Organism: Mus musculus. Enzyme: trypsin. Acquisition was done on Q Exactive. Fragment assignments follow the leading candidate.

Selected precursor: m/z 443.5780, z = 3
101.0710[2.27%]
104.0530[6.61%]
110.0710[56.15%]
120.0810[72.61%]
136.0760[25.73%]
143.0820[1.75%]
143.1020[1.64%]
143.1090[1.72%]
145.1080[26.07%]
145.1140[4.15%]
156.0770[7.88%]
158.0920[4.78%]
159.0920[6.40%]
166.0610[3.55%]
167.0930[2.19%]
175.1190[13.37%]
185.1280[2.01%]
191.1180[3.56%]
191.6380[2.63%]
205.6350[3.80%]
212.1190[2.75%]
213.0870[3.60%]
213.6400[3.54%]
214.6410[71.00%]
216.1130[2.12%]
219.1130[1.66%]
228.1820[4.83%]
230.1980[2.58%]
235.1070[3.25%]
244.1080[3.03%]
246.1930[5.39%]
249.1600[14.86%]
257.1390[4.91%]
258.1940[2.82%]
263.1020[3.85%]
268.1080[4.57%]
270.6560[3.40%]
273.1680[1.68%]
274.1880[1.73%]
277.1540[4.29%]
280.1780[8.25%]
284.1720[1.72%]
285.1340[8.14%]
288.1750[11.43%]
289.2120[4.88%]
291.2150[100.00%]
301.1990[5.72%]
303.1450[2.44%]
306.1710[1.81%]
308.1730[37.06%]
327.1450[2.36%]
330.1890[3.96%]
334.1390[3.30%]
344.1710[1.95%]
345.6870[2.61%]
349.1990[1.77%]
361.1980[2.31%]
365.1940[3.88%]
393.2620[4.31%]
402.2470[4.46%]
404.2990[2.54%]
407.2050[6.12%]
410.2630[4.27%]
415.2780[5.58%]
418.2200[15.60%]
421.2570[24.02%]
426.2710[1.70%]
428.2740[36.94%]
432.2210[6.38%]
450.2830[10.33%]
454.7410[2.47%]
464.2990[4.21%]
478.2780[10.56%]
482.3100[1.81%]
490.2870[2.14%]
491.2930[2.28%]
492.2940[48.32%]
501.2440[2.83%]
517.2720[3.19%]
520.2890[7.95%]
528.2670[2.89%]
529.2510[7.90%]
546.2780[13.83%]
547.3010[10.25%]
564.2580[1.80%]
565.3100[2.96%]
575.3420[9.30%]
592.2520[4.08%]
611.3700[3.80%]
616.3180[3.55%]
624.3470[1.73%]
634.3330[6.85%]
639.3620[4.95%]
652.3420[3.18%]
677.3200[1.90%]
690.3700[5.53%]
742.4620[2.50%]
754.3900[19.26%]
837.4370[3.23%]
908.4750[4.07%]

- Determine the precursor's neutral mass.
  1327.712 Da, calculated as (m/z − 1.00728) × 3.

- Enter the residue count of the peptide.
  8 residues long.

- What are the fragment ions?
  y1 (291.22), y2 (428.27), y2^2 (214.64), y3 (575.34), y3^2 (288.18), y4 (690.37), y4^2 (345.69), y5 (837.44), y6 (908.48), y6^2 (454.74), b1 (308.17), b2 (421.26), b3 (492.29), b4 (639.36), b5 (754.39), y1-NH3 (274.19), y2-H2O (410.26), a1 (280.18), a2 (393.26), a3 (464.30), a4 (611.37), internal IA (185.13), internal AF-CO (191.12), internal AF (219.11), internal FD-CO (235.11), internal FH-CO (257.14), internal FD (263.10), internal FH (285.13), internal AFD (334.14), Imm-H (110.07), Imm-F (120.08), Imm-Y (136.08), tag ion (145.11)

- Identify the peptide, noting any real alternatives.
  (itraq4)-YIAFDFHK(itraq4)
Assignment confidence: 99%

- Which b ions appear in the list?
  b1, b2, b3, b4 and b5.

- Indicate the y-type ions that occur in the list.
  y1, y2, y3, y4, y5 and y6.